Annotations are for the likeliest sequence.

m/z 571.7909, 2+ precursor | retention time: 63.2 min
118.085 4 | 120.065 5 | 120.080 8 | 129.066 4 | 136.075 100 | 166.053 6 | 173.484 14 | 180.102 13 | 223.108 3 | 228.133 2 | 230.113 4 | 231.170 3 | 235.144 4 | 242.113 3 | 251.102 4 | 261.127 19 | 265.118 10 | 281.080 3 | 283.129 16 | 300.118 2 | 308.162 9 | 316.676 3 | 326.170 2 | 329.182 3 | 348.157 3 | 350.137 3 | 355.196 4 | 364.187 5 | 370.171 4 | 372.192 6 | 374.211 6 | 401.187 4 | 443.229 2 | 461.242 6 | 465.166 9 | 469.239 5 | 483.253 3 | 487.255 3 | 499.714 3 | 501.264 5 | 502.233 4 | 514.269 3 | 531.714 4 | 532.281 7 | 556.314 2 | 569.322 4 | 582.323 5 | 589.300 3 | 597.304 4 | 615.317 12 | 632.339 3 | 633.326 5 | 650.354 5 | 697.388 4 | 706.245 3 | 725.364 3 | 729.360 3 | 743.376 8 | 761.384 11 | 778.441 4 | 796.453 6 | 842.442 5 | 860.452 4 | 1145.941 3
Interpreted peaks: Y immonium at 136.075, b2 at 261.127, y2 at 283.129, b6-18 at 615.317, b7 at 761.384, y2-18 at 265.118, b7-18 at 743.376, b5 at 532.281, b3 at 374.211, b8-64 at 796.453, b4 at 461.242, b6 at 633.326, b8-18 at 842.442, y1 at 120.065, y3-18 at 364.187, b7-64 at 697.388, int TQ at 230.113, b8 at 860.452, b5-18 at 514.269, int TQV at 329.182, int M[Oxidation]LS at 348.157, b4-18 at 443.229, int QV at 228.133
Best match: LM[Oxidation]LSATQVYT [confident]
Calculated mass: 1141.5689 Da
Precursor mass error: -1.5 ppm
Intensity explained: 57%
Cleavages seen: 8 of 9
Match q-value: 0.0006
Protein: E3 ubiquitin-protein ligase RNF13 (RNF13, O43567)
Location: 8-17
Protein's organism: Homo sapiens
Neutral mass: 1141.567 Da
Residues whose order the peaks leave open: L1-M2

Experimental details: Biological source: Homo sapiens. Sample conditions: run type: fraction series; strain: SK-N-MC expressing HLA-A*02:01; material: cells; health: Ewing sarcoma; treatment: untreated; extract: HLA class I peptides (bb7.2 immunoprecipitation); fraction: 10. Digestion protocol: none (no protease). What were the spectra measured on? Orbitrap Fusion.